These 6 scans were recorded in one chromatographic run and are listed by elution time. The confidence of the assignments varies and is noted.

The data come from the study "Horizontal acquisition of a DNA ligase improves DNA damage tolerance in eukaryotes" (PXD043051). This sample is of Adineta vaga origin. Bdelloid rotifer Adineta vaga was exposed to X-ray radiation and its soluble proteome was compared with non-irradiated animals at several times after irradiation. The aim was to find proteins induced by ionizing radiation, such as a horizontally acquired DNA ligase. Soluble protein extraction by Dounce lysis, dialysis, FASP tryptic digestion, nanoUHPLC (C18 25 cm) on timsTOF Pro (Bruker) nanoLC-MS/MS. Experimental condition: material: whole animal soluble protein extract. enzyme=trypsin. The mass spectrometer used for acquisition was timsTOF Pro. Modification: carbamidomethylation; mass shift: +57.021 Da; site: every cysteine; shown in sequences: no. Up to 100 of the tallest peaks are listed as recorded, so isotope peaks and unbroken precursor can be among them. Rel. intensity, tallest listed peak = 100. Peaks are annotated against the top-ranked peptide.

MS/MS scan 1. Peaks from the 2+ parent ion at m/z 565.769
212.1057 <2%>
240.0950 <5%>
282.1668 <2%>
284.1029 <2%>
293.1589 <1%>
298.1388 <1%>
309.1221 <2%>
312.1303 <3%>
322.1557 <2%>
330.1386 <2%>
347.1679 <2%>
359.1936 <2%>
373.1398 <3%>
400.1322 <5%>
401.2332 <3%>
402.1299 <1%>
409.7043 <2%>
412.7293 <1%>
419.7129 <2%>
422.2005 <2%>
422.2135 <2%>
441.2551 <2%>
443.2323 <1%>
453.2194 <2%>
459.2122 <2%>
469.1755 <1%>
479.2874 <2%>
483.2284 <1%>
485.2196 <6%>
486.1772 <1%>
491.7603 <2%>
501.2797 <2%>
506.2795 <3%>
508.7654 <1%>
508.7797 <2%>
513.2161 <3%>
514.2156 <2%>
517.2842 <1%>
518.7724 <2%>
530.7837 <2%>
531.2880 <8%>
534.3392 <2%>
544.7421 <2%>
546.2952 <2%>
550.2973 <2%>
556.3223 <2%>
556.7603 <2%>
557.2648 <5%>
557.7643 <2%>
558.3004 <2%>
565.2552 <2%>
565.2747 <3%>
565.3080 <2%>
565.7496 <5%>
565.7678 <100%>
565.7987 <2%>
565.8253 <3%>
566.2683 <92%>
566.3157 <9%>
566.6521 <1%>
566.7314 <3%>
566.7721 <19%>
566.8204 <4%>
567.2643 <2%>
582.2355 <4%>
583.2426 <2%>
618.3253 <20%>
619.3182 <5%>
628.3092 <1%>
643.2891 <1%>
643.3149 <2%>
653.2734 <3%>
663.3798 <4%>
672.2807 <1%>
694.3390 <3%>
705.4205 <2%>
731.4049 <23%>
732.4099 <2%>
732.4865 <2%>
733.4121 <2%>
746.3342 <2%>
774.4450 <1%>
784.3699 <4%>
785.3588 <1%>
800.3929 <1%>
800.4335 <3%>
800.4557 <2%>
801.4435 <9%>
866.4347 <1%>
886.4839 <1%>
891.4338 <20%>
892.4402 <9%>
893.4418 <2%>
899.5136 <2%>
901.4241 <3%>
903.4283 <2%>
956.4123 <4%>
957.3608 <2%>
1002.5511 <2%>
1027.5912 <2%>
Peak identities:
  347.1679 y3+ +GDR
  531.2880 y5+ +AL
  618.3253 y6+ +S
  731.4049 y7+ +I
  891.4338 y8+ +C
  240.0950 b2+ +QE(-18.01)
  400.1322 b3+ +C
  513.2161 b4+ +I
  784.3699 b7+ +SAL
  956.4123 b9+ +GD
  330.1386 y3-NH3+
  443.2323 y4-NH3+
  582.2355 b5-H2O+
  653.2734 b6-H2O+
  212.1057 a2+
  485.2196 a4+
  556.7603 prec-H2O++
  565.7678 prec++
  566.2683 prec++ isotope
  583.2426 b5-H2O+ isotope
  732.4099 y7+ isotope
  892.4402 y8+ isotope
  893.4418 y8+ 2nd isotope
Top hit: QE(-18.01)CISALGDR
Confidence in the match: 60%
Not ruled out: QE(-18.01)CLSALGDR, probability 25%

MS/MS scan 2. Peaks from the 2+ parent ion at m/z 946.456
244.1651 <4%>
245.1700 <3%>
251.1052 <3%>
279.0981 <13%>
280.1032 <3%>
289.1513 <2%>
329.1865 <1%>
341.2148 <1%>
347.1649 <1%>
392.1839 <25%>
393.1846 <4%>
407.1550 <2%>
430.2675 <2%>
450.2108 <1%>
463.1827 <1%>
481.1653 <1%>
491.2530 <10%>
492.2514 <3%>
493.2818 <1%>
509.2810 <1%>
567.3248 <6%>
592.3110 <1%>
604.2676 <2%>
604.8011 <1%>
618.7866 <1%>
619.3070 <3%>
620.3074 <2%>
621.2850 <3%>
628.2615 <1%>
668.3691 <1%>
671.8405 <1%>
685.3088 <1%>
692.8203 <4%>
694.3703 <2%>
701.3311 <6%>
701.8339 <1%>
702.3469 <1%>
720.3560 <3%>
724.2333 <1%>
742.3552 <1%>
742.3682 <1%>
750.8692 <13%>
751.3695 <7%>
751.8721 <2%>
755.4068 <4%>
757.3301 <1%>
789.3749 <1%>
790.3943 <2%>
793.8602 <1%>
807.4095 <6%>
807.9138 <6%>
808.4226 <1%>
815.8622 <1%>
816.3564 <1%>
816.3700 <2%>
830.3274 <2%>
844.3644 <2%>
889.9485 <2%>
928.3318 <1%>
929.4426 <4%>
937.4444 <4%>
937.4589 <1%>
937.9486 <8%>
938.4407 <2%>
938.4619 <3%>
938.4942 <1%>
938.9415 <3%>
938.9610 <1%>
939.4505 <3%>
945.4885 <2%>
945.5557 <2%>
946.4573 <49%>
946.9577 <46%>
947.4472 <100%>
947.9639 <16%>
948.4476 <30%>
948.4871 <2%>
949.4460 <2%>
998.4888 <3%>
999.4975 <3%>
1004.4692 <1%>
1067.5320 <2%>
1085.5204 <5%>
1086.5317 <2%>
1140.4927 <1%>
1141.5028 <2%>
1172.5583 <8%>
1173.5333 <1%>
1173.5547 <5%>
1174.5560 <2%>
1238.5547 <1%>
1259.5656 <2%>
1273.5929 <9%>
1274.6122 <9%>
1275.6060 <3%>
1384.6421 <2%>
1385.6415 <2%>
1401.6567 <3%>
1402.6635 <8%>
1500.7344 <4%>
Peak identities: -
Top hit: unknown

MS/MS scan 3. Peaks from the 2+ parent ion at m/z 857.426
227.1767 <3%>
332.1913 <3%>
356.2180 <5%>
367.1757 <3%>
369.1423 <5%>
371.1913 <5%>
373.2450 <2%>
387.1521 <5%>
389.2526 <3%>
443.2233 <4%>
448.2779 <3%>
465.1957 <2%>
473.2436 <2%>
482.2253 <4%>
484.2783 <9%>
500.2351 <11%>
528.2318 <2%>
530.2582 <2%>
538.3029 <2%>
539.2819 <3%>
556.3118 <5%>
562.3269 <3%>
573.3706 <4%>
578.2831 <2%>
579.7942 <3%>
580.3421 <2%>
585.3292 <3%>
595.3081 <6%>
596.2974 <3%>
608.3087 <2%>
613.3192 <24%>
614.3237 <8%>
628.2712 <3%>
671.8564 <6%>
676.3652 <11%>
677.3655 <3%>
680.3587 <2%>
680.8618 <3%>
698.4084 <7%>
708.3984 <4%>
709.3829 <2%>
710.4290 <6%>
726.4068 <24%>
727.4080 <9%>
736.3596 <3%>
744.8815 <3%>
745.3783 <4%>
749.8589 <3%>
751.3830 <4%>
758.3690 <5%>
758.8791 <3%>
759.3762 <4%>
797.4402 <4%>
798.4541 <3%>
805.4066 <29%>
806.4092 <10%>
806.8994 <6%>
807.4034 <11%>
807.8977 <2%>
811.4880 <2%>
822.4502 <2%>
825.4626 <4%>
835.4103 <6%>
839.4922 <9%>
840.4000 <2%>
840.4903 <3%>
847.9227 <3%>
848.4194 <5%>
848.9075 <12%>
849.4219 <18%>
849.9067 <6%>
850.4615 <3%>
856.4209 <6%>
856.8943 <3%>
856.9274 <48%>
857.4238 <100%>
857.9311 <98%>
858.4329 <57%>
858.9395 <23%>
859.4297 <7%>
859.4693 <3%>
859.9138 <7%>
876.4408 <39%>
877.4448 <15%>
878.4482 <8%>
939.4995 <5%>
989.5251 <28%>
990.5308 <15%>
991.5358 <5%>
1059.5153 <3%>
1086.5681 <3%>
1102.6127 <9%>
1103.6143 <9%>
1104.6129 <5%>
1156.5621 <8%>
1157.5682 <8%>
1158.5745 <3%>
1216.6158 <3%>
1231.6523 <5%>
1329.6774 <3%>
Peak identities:
  389.2526 y3+ +TIR
  573.3706 y5+ +LA
  710.4290 y6+ +H
  825.4626 y7+ +D
  939.4995 y8+ +N
  1086.5681 y9+ +F
  608.3087 y10++ +E
  758.3690 y12++ +WN
  806.8994 y13++ +P
  628.2712 b5+
  749.8589 y12-NH3++
  367.1757 b3-H2O+
  848.4194 prec-H2O++
  848.9075 prec-NH3++
  857.4238 prec++
  807.4034 y13++ isotope
  807.8977 y13++ 2nd isotope
  857.9311 prec++ isotope
  858.4329 prec++ 2nd isotope
  858.9395 prec++ 3rd isotope
Top hit: TPWNEFNDHLATIR
Confidence in the match: 90%
Not ruled out: none in contention
Peptide ends: one end was not made by the enzyme
Order not fixed by the main ion series: W3-N4, L10-A11, T12-R14

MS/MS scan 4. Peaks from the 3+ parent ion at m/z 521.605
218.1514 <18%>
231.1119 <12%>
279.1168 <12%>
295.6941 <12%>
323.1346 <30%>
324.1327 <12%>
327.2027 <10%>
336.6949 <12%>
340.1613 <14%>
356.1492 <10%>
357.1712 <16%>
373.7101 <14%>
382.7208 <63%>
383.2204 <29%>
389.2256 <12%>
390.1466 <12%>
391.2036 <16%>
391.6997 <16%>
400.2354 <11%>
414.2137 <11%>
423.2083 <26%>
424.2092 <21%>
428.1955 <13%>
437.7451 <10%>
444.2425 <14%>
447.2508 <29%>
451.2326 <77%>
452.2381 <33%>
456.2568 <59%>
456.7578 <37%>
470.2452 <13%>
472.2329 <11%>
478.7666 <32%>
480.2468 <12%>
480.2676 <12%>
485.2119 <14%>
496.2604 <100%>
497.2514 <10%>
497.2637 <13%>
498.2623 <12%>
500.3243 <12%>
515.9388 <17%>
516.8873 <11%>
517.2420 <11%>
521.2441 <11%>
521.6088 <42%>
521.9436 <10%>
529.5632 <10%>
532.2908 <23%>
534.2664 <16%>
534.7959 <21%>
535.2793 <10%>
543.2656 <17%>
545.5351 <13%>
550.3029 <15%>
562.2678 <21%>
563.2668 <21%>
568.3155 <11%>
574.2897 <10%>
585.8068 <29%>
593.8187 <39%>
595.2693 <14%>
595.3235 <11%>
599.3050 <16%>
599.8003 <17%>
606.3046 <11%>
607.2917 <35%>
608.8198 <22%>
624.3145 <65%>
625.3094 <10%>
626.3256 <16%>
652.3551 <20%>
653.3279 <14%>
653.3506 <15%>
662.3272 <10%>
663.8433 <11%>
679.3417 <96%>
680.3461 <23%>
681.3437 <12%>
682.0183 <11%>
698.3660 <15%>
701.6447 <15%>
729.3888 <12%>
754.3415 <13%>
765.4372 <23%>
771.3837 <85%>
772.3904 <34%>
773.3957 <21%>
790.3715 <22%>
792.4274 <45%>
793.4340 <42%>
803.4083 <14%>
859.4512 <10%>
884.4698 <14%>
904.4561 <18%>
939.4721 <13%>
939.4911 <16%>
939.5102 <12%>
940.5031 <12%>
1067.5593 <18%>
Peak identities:
  218.1514 y2+ +AK
  496.2604 y4+ +FM
  624.3145 y5+ +Q
  771.3837 y6+ +F
  884.4698 y7+ +L
  323.1346 b3+ +QPD(-18.01)
  451.2326 b4+ +K
  550.3029 b5+ +V
  679.3417 b6+ +E
  792.4274 b7+ +L
  939.4911 b8+ +F
  470.2452 b8++
  1067.5593 b9+ +Q
  607.2917 y5-NH3+
  532.2908 b5-H2O+
  662.3272 b6-NH3+
  599.3050 b10-NH3++
  515.9388 prec-NH3+++
  521.6088 prec+++
  452.2381 b4+ isotope
  497.2637 y4+ isotope
  521.9436 prec+++ isotope
  680.3461 b6+ isotope
  681.3437 b6+ 2nd isotope
  772.3904 y6+ isotope
  773.3957 y6+ 2nd isotope
  793.4340 b7+ isotope
Top hit: QPD(-18.01)KVELFQFMAK
Confidence in the match: 60%
Not ruled out: QPDKVE(-18.01)LFQFMAK, probability 25%

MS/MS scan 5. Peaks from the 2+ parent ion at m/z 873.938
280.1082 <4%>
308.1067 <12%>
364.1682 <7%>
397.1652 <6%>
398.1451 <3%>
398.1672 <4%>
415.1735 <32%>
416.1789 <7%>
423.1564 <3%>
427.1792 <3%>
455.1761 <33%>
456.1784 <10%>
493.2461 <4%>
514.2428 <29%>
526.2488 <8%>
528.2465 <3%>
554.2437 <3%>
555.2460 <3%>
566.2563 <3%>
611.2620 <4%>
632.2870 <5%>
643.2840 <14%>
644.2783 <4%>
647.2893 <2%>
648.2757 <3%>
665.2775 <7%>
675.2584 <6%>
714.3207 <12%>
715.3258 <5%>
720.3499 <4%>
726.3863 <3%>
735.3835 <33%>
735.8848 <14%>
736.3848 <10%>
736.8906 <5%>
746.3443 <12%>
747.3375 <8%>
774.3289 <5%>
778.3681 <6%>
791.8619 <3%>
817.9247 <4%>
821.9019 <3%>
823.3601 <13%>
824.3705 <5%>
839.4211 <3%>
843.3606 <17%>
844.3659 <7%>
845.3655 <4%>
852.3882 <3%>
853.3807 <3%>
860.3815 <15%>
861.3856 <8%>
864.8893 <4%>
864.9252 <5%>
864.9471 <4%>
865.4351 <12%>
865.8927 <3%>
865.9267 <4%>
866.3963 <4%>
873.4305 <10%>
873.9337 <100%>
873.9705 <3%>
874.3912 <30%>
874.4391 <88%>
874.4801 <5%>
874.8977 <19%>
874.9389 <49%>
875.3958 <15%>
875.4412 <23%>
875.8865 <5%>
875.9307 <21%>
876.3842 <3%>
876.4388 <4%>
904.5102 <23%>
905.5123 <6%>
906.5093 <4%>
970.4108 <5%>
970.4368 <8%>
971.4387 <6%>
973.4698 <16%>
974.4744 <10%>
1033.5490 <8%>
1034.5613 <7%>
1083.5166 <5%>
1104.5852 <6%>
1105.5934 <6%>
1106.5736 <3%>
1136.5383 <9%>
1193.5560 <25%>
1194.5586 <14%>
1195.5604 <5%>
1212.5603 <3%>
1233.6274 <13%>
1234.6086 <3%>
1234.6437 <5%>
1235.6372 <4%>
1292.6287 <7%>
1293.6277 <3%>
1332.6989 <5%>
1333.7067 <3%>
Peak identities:
  904.5102 y8+
  1033.5490 y9+ +E
  1104.5852 y10+ +A
  1233.6274 y11+ +E
  1332.6989 y12+ +V
  735.3835 y13++ +H
  415.1735 b3+ +NYH
  514.2428 b4+ +V
  643.2840 b5+ +E
  714.3207 b6+ +A
  843.3606 b7+ +E
  726.3863 y13-H2O++
  397.1652 b3-H2O+
  398.1451 b3-NH3+
  778.3681 b14-NH3++
  864.9252 prec-H2O++
  873.9337 prec++
  427.1792 int(EAEP)
  416.1789 b3+ isotope
  715.3258 b6+ isotope
  735.8848 y13++ isotope
  736.3848 y13++ 2nd isotope
  736.8906 y13++ 3rd isotope
  844.3659 b7+ isotope
  845.3655 b7+ 2nd isotope
  874.4391 prec++ isotope
  874.9389 prec++ 2nd isotope
  875.4412 prec++ 3rd isotope
  905.5123 y8+ isotope
  906.5093 y8+ 2nd isotope
  1034.5613 y9+ isotope
  1105.5934 y10+ isotope
  1333.7067 y12+ isotope
Top hit: NYHVEAEPALAFVMR
Confidence in the match: 90%
Not ruled out: none in contention
Peptide ends: one end was not made by the enzyme
Order not fixed by the main ion series: N1-Y2, P8-R15

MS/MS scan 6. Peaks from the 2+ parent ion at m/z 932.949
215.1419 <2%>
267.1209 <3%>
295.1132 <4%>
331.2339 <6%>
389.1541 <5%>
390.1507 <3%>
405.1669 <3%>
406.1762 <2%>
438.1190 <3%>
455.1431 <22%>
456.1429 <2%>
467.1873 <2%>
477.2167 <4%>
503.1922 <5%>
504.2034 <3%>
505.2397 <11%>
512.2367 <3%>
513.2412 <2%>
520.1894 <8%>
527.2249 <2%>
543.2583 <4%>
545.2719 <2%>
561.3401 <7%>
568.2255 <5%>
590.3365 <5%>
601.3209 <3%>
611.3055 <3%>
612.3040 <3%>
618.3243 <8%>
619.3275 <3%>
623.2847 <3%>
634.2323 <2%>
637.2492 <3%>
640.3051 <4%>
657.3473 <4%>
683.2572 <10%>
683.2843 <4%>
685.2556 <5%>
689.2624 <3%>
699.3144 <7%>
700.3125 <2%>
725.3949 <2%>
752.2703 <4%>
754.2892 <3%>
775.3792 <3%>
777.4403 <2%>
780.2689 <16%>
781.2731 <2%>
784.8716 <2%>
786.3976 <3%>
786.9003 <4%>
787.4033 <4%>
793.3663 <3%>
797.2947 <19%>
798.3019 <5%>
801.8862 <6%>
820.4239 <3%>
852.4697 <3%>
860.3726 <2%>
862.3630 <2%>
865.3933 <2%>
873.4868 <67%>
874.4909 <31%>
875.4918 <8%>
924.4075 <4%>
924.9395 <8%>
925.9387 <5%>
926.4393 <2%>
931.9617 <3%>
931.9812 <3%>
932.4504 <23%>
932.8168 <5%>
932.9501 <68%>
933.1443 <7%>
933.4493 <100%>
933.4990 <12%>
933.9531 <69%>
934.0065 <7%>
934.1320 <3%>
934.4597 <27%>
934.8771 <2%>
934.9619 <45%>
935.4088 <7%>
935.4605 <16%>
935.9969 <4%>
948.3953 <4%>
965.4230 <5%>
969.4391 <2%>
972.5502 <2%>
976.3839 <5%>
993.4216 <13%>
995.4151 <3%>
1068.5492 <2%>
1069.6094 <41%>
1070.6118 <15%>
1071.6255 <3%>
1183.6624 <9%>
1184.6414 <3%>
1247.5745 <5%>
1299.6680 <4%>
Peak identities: -
Top hit: no reliable match